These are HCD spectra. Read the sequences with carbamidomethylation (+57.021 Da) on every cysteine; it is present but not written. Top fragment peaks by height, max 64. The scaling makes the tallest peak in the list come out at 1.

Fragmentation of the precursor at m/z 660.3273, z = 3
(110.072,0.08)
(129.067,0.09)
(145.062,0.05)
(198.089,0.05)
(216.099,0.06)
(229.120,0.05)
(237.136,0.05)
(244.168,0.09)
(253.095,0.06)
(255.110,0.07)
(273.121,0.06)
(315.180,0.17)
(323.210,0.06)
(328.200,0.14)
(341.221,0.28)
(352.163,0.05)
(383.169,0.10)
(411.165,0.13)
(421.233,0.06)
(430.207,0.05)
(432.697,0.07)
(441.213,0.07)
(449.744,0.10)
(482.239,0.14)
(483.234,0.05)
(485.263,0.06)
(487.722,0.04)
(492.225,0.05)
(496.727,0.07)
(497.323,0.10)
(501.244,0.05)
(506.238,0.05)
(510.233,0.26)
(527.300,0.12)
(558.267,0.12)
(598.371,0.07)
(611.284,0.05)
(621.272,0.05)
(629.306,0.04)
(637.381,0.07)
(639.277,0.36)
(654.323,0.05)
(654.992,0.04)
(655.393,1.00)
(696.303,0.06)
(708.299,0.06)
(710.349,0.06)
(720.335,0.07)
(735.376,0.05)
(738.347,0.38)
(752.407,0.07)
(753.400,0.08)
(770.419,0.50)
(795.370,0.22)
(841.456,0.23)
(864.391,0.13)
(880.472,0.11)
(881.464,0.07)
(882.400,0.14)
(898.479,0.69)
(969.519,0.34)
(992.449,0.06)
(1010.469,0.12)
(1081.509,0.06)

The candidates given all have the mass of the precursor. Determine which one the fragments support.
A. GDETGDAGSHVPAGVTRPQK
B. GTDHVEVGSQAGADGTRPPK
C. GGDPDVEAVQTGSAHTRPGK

B, which is GTDHVEVGSQAGADGTRPPK. The b and y ion matches total 0 for A, 21 for B and 0 for C.

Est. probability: 99%
Identified fragments:
m/z 244.17: y2
m/z 341.22: y3
m/z 497.32: y4
m/z 598.37: y5
m/z 655.39: y6
m/z 328.20: y6^2+
m/z 770.42: y7
m/z 841.46: y8
m/z 421.23: y8^2+
m/z 898.48: y9
m/z 449.74: y9^2+
m/z 969.52: y10
m/z 485.26: y10^2+
m/z 735.38: y15^2+
m/z 411.17: b4
m/z 510.23: b5
m/z 639.28: b6
m/z 738.35: b7
m/z 795.37: b8
m/z 882.40: b9
m/z 1010.47: b10
m/z 323.21: y3-H2O
m/z 637.38: y6-H2O
m/z 752.41: y7-H2O
m/z 753.40: y7-NH3
m/z 880.47: y9-H2O
m/z 492.23: b5-H2O
m/z 621.27: b6-H2O
m/z 720.34: b7-H2O
m/z 864.39: b9-H2O
m/z 432.70: b9-H2O^2+
m/z 992.45: b10-H2O
m/z 496.73: b10-H2O^2+
m/z 383.17: a4
m/z 482.24: a5
m/z 611.28: a6
m/z 710.35: a7
m/z 654.32: precursor-H2O^3+
m/z 129.07: AG internal
m/z 145.06: GS internal
m/z 198.09: SQ-H2O internal
m/z 216.10: SQ internal
m/z 229.12: VE internal
m/z 237.14: HV internal
m/z 253.10: DH internal
m/z 255.11: GSQ-H2O internal
m/z 273.12: GSQ internal
m/z 315.18: GTR internal
m/z 352.16: DHV internal
m/z 430.21: DGTR internal
m/z 110.07: H immonium